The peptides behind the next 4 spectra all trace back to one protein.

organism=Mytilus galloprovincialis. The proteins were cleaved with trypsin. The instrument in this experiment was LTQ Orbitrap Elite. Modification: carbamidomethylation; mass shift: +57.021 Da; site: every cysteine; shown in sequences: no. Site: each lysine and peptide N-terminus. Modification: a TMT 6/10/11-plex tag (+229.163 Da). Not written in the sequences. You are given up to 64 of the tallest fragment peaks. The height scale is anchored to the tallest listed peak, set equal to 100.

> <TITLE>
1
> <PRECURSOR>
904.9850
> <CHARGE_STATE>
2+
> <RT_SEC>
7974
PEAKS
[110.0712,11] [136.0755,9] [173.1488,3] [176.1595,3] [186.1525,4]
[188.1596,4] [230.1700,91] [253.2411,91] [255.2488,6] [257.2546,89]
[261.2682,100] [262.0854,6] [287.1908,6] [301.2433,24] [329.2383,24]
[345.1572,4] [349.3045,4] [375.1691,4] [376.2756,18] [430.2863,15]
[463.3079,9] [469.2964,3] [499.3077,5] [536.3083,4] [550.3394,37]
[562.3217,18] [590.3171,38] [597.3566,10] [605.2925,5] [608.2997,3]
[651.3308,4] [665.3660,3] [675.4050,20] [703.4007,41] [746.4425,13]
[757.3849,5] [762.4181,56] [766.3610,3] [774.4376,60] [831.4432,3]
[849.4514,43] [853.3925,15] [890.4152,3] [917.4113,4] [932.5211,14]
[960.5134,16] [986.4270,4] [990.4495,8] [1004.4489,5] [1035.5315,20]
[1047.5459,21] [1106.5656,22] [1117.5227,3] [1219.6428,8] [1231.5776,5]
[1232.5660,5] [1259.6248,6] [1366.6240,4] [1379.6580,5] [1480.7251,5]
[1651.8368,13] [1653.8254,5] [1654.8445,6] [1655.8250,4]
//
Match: VTCLAWSPDSSK - high
Explained peaks: 230.1700 intact tag, 262.0854 internal TC, 301.2433 a1, 329.2383 b1, 345.1572 internal CLA, 375.1691 internal TCL, 376.2756 y1, 430.2863 b2, 463.3079 y2, 550.3394 y3, 562.3217 a3, 590.3171 b3, 665.3660 y4, 675.4050 a4, 703.4007 b4, 746.4425 a5, 762.4181 y5, 774.4376 b5, 831.4432 y6-H2O, 849.4514 y6, 932.5211 a6, 960.5134 b6, 1035.5315 y7, 1047.5459 b7, 1106.5656 y8, 1219.6428 y9, 1259.6248 b9, 1480.7251 y11

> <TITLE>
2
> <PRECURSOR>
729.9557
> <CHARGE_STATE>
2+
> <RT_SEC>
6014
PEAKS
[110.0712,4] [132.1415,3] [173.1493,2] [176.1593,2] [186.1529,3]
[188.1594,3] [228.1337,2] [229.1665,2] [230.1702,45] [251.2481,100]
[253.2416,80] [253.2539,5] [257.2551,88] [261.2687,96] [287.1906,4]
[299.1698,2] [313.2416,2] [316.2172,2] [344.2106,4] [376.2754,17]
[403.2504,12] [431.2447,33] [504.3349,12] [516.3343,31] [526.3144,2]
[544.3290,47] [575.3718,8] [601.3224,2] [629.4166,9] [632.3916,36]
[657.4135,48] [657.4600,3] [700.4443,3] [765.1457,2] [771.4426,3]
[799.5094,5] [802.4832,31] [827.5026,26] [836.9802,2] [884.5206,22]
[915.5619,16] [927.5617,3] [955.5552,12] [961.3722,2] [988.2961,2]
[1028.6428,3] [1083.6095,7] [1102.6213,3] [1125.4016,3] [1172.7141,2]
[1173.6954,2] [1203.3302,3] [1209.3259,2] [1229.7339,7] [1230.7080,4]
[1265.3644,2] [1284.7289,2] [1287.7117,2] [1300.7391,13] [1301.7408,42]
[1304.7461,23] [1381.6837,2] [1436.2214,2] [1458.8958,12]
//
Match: GGSIIAVGAQK - high
Explained peaks: 228.1337 internal AVG, 230.1702 intact tag, 287.1906 b1, 299.1698 internal AVGA, 316.2172 a2, 344.2106 b2, 376.2754 y1, 403.2504 a3, 431.2447 b3, 504.3349 y2, 516.3343 a4, 526.3144 b4-H2O, 544.3290 b4, 575.3718 y3, 629.4166 a5, 632.3916 y4, 657.4135 b5, 1172.7141 y10, 1458.8958 prec

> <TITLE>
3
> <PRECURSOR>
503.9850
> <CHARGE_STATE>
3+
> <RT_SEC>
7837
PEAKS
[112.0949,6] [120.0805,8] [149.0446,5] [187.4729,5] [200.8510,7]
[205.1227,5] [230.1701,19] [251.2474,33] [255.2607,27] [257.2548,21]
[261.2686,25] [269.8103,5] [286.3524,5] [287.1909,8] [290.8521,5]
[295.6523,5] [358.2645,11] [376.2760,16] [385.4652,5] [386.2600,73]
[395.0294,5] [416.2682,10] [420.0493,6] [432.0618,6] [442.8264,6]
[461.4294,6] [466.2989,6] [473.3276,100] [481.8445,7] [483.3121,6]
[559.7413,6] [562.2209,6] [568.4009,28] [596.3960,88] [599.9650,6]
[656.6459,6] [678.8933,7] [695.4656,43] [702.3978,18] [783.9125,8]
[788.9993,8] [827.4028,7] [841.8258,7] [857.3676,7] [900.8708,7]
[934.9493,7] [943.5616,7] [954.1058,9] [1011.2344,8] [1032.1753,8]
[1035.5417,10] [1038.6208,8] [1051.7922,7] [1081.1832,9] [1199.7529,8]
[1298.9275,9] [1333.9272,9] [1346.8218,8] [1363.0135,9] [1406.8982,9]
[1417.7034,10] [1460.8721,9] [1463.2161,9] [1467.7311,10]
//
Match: GVPIVLGGDPK - high
Explained peaks: 230.1701 intact tag, 287.1909 b1, 358.2645 a2, 376.2760 y1, 386.2600 b2, 473.3276 y2, 483.3121 b3, 568.4009 a4, 596.3960 b4, 695.4656 b5, 702.3978 y5

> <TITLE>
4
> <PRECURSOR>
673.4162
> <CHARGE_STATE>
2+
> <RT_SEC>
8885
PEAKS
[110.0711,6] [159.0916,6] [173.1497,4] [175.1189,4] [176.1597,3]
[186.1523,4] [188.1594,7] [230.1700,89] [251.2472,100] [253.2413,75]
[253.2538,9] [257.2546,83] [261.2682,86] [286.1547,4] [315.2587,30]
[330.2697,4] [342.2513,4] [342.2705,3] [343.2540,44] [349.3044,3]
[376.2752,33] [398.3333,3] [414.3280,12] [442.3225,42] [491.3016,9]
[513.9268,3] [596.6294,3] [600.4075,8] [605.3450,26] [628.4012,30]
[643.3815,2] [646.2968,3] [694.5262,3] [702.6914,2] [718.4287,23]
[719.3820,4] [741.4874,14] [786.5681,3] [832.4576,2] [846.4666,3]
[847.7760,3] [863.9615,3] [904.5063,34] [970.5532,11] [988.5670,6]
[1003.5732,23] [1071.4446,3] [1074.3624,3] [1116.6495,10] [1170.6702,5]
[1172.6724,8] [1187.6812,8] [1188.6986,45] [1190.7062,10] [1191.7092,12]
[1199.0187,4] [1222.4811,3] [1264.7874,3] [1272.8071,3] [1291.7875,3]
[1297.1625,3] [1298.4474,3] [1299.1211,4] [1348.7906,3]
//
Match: LVWLNDK - high
Explained peaks: 159.0916 imm W, 230.1700 intact tag, 315.2587 a1, 343.2540 b1, 376.2752 y1, 414.3280 a2, 442.3225 b2, 491.3016 y2, 600.4075 a3, 605.3450 y3, 628.4012 b3, 718.4287 y4, 741.4874 b4, 904.5063 y5, 970.5532 b6, 1003.5732 y6

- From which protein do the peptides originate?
  Actin-interacting protein 1 (MGAL_10B076930, A0A8B6HDB4).

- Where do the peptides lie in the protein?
  GVPIVLGGDPK (19-29), GGSIIAVGAQK (451-461), VTCLAWSPDSSK (529-540), LVWLNDK (576-582).

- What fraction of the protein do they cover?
  The peptides cover 41 of the 599 residues, i.e. 7%.